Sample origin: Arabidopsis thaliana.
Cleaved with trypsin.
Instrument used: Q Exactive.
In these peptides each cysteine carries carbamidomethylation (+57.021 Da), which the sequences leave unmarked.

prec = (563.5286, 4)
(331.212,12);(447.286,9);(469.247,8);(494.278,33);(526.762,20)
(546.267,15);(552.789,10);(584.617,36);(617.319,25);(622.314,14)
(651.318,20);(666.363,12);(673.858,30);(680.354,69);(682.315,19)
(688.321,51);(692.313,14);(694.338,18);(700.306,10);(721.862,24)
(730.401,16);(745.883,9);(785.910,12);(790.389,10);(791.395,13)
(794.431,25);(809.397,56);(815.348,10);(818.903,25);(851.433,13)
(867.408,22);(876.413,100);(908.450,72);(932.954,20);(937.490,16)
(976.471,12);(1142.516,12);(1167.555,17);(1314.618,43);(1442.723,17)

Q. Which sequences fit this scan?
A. AVESLN(deam)GHKFDDKEWYVGR
Est. probability: 0.98

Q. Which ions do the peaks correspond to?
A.
- 331.21: y3
- 469.25: b9^2
- 494.28: y4
- 526.76: y8^2
- 546.27: y13^3
- 584.62: y14^3
- 622.31: y15^3
- 651.32: y16^3
- 680.35: y5
- 694.34: y17^3
- 721.86: b13^2
- 790.39: y12^2
- 791.40: y6-18
- 809.40: y6
- 818.90: y13^2
- 867.41: y14-18^2
- 876.41: y14^2
- 932.95: y15^2
- 937.49: b9
- 976.47: y16^2
- 1167.56: y9
- 1314.62: b12
- 1442.72: y11

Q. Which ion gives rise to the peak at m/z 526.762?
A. m/z: 526.762 | Ion: y8^2 | Description: the last 8 residues (DKEWYVGR), charge 2+

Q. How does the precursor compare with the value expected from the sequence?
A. The theoretical m/z is 563.5249, which gives an error of +6.5 ppm.

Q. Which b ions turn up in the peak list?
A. b9, b12 and b13.

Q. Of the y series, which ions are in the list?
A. y3, y4, y5, y6, y8, y9, y11, y12, y13, y14, y15, y16 and y17.